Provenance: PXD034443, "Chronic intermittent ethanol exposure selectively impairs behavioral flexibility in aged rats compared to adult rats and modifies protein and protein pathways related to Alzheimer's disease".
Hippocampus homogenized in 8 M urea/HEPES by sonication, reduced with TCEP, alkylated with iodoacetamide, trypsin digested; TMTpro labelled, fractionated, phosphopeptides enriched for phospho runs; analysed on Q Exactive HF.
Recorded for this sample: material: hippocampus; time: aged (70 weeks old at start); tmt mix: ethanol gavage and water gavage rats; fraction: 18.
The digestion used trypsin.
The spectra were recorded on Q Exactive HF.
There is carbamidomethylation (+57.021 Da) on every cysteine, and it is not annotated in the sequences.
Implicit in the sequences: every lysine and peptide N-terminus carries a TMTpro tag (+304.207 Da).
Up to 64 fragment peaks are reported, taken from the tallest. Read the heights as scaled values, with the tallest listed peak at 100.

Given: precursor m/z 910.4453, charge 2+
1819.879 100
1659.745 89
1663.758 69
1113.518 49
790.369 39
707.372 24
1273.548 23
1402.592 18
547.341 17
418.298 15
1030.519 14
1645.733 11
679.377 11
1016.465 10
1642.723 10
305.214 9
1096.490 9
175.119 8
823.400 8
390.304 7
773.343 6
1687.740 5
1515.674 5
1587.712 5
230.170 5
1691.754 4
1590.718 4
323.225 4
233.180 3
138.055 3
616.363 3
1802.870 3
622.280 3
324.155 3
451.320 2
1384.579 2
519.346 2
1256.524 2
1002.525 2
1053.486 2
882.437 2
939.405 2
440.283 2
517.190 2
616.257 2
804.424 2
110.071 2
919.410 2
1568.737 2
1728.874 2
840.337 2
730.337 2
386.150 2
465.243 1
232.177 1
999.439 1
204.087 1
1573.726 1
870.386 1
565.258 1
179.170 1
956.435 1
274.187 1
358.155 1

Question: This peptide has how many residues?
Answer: Its length is 13 residues.

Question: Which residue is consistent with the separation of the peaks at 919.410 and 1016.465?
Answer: Here the gap is 97.055, a match for proline (P) with its residue mass of 97.053.

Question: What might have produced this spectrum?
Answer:
  LECPPEPAGCMVR 0.99

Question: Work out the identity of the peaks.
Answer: y1 = 175.119, y2 = 274.187, cleaved tag = 305.214, internal PPE = 324.155, internal PAGC = 386.150, a1 = 390.304, b1 = 418.298, internal PAGCM = 517.190, a2 = 519.346, b2 = 547.341, y4 = 565.258, internal PAGCMV = 616.257, y5 = 622.280, a3 = 679.377, b3 = 707.372, y7-NH3 = 773.343, y7 = 790.369, b4 = 804.424, y8 = 919.410, y9-NH3 = 999.439, a6 = 1002.525, y9 = 1016.465, b6 = 1030.519, y10-NH3 = 1096.490, y10 = 1113.518, y11-NH3 = 1256.524, y11 = 1273.548, y12-H2O = 1384.579, y12 = 1402.592, parent = 1819.879